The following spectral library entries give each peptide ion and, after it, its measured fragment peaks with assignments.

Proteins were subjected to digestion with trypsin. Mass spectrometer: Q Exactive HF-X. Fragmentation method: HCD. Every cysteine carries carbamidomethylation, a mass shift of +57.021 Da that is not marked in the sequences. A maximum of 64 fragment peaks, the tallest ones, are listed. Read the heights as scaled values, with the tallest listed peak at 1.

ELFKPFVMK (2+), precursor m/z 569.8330
129.104	1.00 y1-H2O;
621.351	0.87 y5;
215.142	0.81 a2;
560.823	0.48 prec-H2O^2;
147.115	0.45 y1;
278.157	0.40 y2;
120.083	0.35 immonium F;
896.519	0.35 y7;
243.137	0.33 b2;
276.174	0.29 int. FK;
344.202	0.29 int. PFV;
130.088	0.28 y1-NH3;
749.448	0.22 y6;
104.055	0.18 immonium M;
197.131	0.17;
245.132	0.13 int. PF;
472.298	0.11 int. KPFV;
475.244	0.11 int. PFVM;
448.763	0.10 y7^2;
861.501	0.10 b7;
843.486	0.10 b7-H2O;
377.227	0.09 y3;
505.306	0.09 y8^2;
603.341	0.09;
225.126	0.09 b2-H2O;
750.438	0.08;
744.420	0.07 b6-H2O;
260.147	0.06 y2-H2O;
500.294	0.06 b4-H2O;
619.368	0.06;
102.057	0.05 a1;
992.541	0.04 b8;
217.137	0.04 int. PF-CO;
390.209	0.04 b3;
427.276	0.04;
762.431	0.04 b6;
233.168	0.04 int. LF-CO;
631.336	0.04;
375.228	0.04 y6^2;
231.152	0.04;
731.435	0.04;
447.247	0.04;
143.120	0.04;
524.297	0.04 y4;
815.487	0.04;
201.109	0.03;
229.104	0.03;
372.197	0.03 b3-H2O;
810.433	0.03;
602.342	0.02;
974.529	0.02 b8-H2O;
909.494	0.02;
373.234	0.02;
170.120	0.02;
153.105	0.02;
129.068	0.02;
328.173	0.02;
833.500	0.02 a7;
493.255	0.02;
300.923	0.02;
141.068	0.02;
356.220	0.02;
203.125	0.02;
261.163	0.02 int. LF
Match probability: 0.90

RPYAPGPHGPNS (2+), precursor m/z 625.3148
593.803	1.00;
187.147	0.94;
152.059	0.48;
300.939	0.35;
876.457	0.32 b8;
616.803	0.30 prec-NH3^2;
616.312	0.26 prec-H2O^2;
766.420	0.25;
752.412	0.23;
765.918	0.22;
216.779	0.22;
573.290	0.21 b11^2 M+1;
374.171	0.20 y4;
215.141	0.20;
933.478	0.19 b9;
175.073	0.18;
129.104	0.17;
102.057	0.17;
317.149	0.16 y3;
424.736	0.16;
488.269	0.15 b4;
608.291	0.15 y6;
572.793	0.15 b11^2;
823.434	0.15;
571.296	0.14;
642.344	0.14 b6;
129.067	0.14;
852.447	0.14;
244.097	0.13;
438.734	0.13 b8^2;
419.335	0.12;
1034.407	0.12;
147.078	0.12;
133.045	0.11;
376.710	0.11;
762.362	0.11 y8;
970.426	0.11;
880.963	0.10;
880.445	0.10;
467.243	0.10 b9^2;
157.063	0.10;
227.069	0.10;
369.230	0.10;
737.918	0.09;
175.121	0.09;
172.074	0.08;
147.115	0.08;
157.111	0.08;
848.465	0.08 a8;
254.165	0.08 b2;
199.074	0.08;
906.398	0.08;
969.434	0.07;
966.989	0.07;
607.795	0.07;
460.274	0.07 a4;
173.056	0.07;
585.319	0.07 b5;
138.057	0.07;
110.073	0.07 immonium H;
155.084	0.07;
584.320	0.06;
1093.505	0.06 y11;
766.567	0.06
Match probability: 0.99

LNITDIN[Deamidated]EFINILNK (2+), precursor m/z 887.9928
386.220	1.00;
1239.642	0.90;
228.137	0.78 b2;
533.290	0.53;
306.116	0.43;
1092.573	0.40;
703.398	0.40;
964.513	0.39;
1105.603	0.36 y9;
288.105	0.35;
219.083	0.33;
419.148	0.30;
120.083	0.29 immonium F;
1338.712	0.25;
850.471	0.24;
227.179	0.22;
191.088	0.21;
1434.760	0.19 y12;
902.547	0.17;
437.159	0.15;
143.084	0.15;
265.122	0.14;
175.122	0.14;
1121.532	0.14;
341.224	0.14 b3;
635.362	0.14;
1333.715	0.13 y11;
878.450	0.13;
300.938	0.13;
557.302	0.12 b5;
374.245	0.12 y3;
601.377	0.12 y5;
261.160	0.12 y2;
1218.684	0.11 y10;
318.152	0.11;
1006.508	0.11;
518.219	0.11;
1277.680	0.10;
275.106	0.10;
536.227	0.10;
472.298	0.10;
1075.561	0.10;
427.260	0.10;
646.377	0.10;
314.175	0.10;
199.183	0.09;
1228.690	0.09;
1122.551	0.09;
775.432	0.09;
508.235	0.09;
147.115	0.08 y1;
340.265	0.08;
990.558	0.08;
200.146	0.08 a2;
330.171	0.08 int. ITD;
1222.610	0.08;
215.141	0.07;
129.104	0.07 y1-H2O;
861.532	0.07 y7;
391.150	0.07;
1556.783	0.07;
642.323	0.07;
136.078	0.07;
361.158	0.07
Match probability: 0.99

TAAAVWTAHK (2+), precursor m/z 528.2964
511.347	1.00;
173.095	0.89 b2;
136.078	0.84;
145.099	0.84 a2;
147.115	0.59 y1;
883.490	0.52 y8;
642.346	0.52 y5;
129.104	0.51 y1-H2O;
244.133	0.50 b3;
104.055	0.48;
143.084	0.46;
510.365	0.44;
175.122	0.40;
627.410	0.35;
173.131	0.34;
512.328	0.34;
812.452	0.33 y7;
101.073	0.32;
837.359	0.31;
741.415	0.31 y6;
130.088	0.27 y1-NH3;
717.387	0.27;
315.170	0.26 b4;
191.088	0.26;
696.355	0.25;
764.376	0.24;
284.176	0.24 y2;
570.344	0.23;
267.120	0.22;
233.099	0.22;
456.265	0.21 y4;
626.407	0.21;
649.318	0.21;
120.083	0.20;
301.192	0.20;
143.120	0.19;
271.180	0.18;
181.099	0.18;
171.115	0.18;
110.073	0.17 immonium H;
442.251	0.16 y8^2;
242.153	0.16 int. AAV;
428.186	0.16;
619.339	0.15;
261.094	0.15;
159.079	0.15;
778.363	0.14;
469.338	0.14;
299.176	0.13;
500.288	0.13;
230.153	0.13;
564.254	0.13;
494.317	0.13;
341.188	0.13;
201.127	0.13;
414.235	0.12;
782.404	0.12;
672.350	0.12;
695.357	0.12;
854.455	0.12;
266.166	0.12 y2-H2O;
886.475	0.12;
248.164	0.12;
599.414	0.12
Match probability: 0.99